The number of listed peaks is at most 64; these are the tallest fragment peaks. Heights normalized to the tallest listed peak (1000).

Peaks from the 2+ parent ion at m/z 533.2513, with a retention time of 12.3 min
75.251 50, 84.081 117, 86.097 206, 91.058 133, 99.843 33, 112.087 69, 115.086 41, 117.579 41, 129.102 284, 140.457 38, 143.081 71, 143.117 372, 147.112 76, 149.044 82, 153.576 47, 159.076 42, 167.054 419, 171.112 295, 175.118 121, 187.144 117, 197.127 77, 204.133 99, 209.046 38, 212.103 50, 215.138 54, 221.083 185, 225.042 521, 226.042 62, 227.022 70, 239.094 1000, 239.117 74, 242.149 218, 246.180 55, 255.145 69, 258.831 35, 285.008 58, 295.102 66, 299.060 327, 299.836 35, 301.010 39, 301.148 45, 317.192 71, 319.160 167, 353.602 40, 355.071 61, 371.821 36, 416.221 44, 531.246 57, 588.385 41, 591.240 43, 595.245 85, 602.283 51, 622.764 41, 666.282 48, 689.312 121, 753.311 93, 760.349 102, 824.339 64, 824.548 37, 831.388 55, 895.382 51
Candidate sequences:
  GIAASASGM[Oxidation]ER: 99%
Elemental formula: C41H72N14O17S; Precursor mass error: -3.8 ppm; Share of listed intensity explained: 29%; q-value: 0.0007; Protein: Uridylate kinase (pyrH, A0A0K2GB29); Position in protein: 60-70; Organism: Nitrospira moscoviensis
Identified fragments: 86.097 -> immonium L/I; 112.087 -> immonium R-NH3; 143.117 -> a2; 171.112 -> b2; 175.118 -> y1; 242.149 -> b3; 301.148 -> internal-AASA; 531.246 -> y5-CH4SO; 595.245 -> y5; 602.283 -> y6-CH4SO; 666.282 -> y6; 689.312 -> y7-CH4SO; 753.311 -> y7; 760.349 -> y8-CH4SO; 824.339 -> y8; 831.388 -> y9-CH4SO; 895.382 -> y9

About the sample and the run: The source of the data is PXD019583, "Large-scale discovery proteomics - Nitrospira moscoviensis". This sample is of Nitrospira moscoviensis origin. Conditions of this sample: run type: fraction series; strain: M-1; genome: NZ_CP011801.1; material: cells; medium: NOB mineral salts medium with nitrite; setting: membrane bioreactor, steady state; extract: soluble protein fraction, high pH reversed-phase fractionated; fraction: high pH fraction 2. Protein digestion was performed with trypsin. Measurements were performed with Q Exactive as the instrument.